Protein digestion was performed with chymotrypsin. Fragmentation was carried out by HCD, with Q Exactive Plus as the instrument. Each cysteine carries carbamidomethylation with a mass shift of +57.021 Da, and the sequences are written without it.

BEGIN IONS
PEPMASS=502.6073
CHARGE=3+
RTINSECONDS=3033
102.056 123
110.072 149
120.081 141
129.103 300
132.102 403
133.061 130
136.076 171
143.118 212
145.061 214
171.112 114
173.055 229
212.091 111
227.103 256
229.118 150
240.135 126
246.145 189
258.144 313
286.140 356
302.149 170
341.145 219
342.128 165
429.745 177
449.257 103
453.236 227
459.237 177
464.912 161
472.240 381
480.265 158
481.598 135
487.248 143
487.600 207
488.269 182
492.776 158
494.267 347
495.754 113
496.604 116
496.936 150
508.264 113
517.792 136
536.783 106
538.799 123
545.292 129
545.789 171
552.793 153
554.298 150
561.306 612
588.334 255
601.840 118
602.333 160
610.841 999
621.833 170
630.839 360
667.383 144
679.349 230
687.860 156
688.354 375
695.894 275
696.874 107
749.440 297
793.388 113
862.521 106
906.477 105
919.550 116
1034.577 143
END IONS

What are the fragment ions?
132.102: y1
246.145: y2
472.240: y4
492.776: y8(2+)
561.306: y9(2+)
610.841: y10(2+)
667.383: y11(2+)
695.894: y12(2+)
173.055: b2
286.140: b3
793.388: b7
906.477: b8
1034.577: b9
517.792: b9(2+)
630.839: b11(2+)
687.860: b12(2+)
229.118: y2-NH3
552.793: y9-NH3(2+)
601.840: y10-H2O(2+)
602.333: y10-NH3(2+)
621.833: b11-H2O(2+)
679.349: b12-NH3(2+)
145.061: a2
258.144: a3
496.604: precursor-H2O(3+)
496.936: precursor-NH3(3+)
143.118: internal GI-CO
171.112: internal GI
227.103: internal PE
341.145: internal PEN
508.264: internal VHRD
102.056: imm E
110.072: imm H

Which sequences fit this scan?
1) N[Deamidated]GIVHRDLKPENL [almost certain]

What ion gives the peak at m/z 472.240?
The signal at m/z 472.240 is annotated y4: the last 4 residues (PENL), charge 1+.

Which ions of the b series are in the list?
b2, b3, b7, b8, b9, b11 and b12.

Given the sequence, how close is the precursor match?
m/z (calc) = 502.6072; error = +0.2 ppm.